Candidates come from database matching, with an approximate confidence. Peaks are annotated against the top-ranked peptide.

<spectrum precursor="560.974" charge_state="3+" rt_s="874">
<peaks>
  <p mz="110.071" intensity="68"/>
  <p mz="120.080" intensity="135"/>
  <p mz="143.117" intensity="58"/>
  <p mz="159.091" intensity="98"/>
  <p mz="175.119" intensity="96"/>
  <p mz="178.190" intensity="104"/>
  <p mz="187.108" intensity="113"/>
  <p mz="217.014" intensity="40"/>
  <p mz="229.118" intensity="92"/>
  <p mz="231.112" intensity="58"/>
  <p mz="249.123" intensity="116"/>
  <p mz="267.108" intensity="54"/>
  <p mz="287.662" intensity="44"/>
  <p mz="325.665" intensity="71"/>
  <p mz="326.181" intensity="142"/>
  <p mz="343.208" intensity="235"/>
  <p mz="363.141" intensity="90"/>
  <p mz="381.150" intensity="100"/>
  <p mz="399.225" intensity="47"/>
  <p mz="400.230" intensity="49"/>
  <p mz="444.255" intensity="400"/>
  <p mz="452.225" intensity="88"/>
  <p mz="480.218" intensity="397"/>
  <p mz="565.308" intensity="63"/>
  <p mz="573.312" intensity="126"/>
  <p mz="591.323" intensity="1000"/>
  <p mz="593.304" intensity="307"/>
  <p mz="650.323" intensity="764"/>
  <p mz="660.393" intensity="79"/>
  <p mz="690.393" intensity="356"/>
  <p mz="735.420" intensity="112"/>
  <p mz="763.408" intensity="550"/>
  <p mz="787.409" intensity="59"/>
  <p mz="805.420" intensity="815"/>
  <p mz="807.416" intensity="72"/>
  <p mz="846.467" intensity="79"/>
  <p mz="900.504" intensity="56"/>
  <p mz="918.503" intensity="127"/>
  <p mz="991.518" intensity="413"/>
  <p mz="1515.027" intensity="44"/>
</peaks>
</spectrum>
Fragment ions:
175.12,y1 +R
343.21,y3 +PA
444.26,y4 +T
591.32,y5 +F
690.39,y6 +V
805.42,y7 +D
918.50,y8 +L
267.11,b2 +HE
381.15,b3 +N
480.22,b4 +V
593.30,b5 +I
650.32,b6 +G
325.67,b6^2+
763.41,b7 +L
991.52,b9 +LD
326.18,y3-17
573.31,y5-18
787.41,y7-18
363.14,b3-18
452.23,a4
565.31,a5
229.12,int. LD
231.11,int. FT-18
249.12,int. FT
399.23,int. GLLD
110.07,immonium H
120.08,immonium F
Top candidate: HENVIGLLDVFTPAR (confidence 99%)
Formula: C76H121N21O22 | Monoisotopic mass: 1679.8995 Da | Explained intensity: 88% | Precursor neutral mass: 1679.900 Da | Residues whose order the peaks leave open: H1-E2, P13-A14

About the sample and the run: Sample details: material: cells. Protein cleavage by trypsin. Measurements were performed with Orbitrap Fusion Lumos as the instrument.